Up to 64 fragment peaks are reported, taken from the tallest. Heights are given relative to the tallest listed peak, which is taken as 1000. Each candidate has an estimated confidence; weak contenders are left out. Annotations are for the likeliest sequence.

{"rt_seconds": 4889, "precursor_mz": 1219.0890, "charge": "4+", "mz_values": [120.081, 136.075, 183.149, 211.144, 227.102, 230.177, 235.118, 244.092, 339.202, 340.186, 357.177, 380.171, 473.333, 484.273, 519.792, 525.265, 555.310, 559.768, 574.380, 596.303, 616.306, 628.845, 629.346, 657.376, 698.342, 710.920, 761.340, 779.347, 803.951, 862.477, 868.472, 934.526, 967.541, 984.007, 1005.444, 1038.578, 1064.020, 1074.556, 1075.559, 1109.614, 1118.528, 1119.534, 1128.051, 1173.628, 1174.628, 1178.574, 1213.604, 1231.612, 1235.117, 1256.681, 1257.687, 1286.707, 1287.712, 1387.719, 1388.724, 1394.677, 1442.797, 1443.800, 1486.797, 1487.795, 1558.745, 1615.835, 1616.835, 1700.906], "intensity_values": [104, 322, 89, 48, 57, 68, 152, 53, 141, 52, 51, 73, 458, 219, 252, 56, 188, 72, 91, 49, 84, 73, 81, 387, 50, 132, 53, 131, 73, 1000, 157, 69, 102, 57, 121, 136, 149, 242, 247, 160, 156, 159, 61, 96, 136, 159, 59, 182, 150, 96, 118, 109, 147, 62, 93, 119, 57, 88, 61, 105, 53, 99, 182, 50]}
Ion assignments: 120.081 (immonium F), 136.075 (immonium Y), 235.118 (b2), 340.186 (int. PEL), 357.177 (int. NEI), 380.171 (b3-H2O), 473.333 (y2), 559.768 (b9^2), 574.380 (y3), 616.306 (b10^2), 710.920 (y8^2), 761.340 (b6-H2O), 779.347 (b6), 803.951 (y10^2), 868.472 (y11^2), 934.526 (y6), 984.007 (y13^2), 1005.444 (b8), 1064.020 (y14^2), 1118.528 (b9), 1119.534 (y15-NH3^2), 1128.051 (y15^2), 1178.574 (y16^2), 1213.604 (b10-H2O), 1231.612 (b10), 1235.117 (y17^2), 1394.677 (b11), 1558.745 (y22^2)
Proposed sequence: HPYFYAPELLYYAEQYNEILTQC[Carbamidomethyl]C[Carbamidomethyl]AEADK[TMT6plex]ESC[Carbamidomethyl]LTPK[TMT6plex], 99%
PTMs: carbamidomethylation on C23, carbamidomethylation on C24, a TMT 6/10/11-plex tag on K29, carbamidomethylation on C32 and a TMT 6/10/11-plex tag on K36 | Elemental formula: C214[13C]8H328N48[15N]2O67S3 | Monoisotopic mass: 4872.3167 Da | Matched intensity: 40% | Protein: Albumin (Alb, P07724) | Organism: Mus musculus | Precursor neutral mass: 4872.327 Da

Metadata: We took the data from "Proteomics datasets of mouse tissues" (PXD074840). The sample was prepared from Mus musculus. Sample details: strain: C57BL/6N; sex: male and female mixed in TMT set. enzyme=trypsin. Spectra were recorded on Orbitrap Exploris 240 using HCD fragmentation.